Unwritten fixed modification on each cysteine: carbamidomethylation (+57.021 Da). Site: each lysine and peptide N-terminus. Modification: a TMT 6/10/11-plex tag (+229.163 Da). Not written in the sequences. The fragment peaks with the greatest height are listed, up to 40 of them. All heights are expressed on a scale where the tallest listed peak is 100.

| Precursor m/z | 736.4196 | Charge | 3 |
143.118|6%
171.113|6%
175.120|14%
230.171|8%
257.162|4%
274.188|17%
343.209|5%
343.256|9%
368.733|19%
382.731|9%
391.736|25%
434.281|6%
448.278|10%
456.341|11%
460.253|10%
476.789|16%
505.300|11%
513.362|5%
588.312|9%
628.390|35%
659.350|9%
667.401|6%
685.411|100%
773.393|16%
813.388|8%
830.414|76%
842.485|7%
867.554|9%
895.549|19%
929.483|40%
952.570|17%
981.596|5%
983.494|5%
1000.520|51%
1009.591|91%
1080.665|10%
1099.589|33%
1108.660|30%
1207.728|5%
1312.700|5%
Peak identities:
  143.12 LG-CO internal
  171.11 LG internal
  175.12 y1
  230.17 whole tag
  257.16 y2-NH3
  274.19 y2
  343.26 b1
  456.34 b2
  460.25 y4
  513.36 b3
  588.31 y5
  628.39 b4
  659.35 y6
  667.40 b5-H2O
  685.41 b5
  773.39 y7
  813.39 y8-NH3
  830.41 y8
  867.55 a7
  895.55 b7
  929.48 y9
  952.57 b8
  981.60 a9
  983.49 y10-NH3
  1000.52 y10
  1009.59 b9
  1080.67 a10
  1099.59 y11
  1108.66 b10
  1207.73 b11
  1312.70 y14
Assignment: LLGDGPLGGVVAVGNAQGEVR
Chance of being right: 99%
Mods: only the fixed ones | Elemental formula: C93[13C]4H164N27[15N]O30 | Intensity explained: 86% | Bonds covered: 18 of 20 | Neutral mass: 2206.237 Da | Order taken from the database: P6-L7, G18-E19

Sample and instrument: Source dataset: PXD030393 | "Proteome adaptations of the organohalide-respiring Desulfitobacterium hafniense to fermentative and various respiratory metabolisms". Taxon: Desulfitobacterium hafniense DCB-2. The sample: strain: DCB-2; material: cells; extract: OFF-Gel peptide fraction; fraction: 01. Cleaved with trypsin. MS instrument: Orbitrap Fusion Lumos | fragmentation: HCD.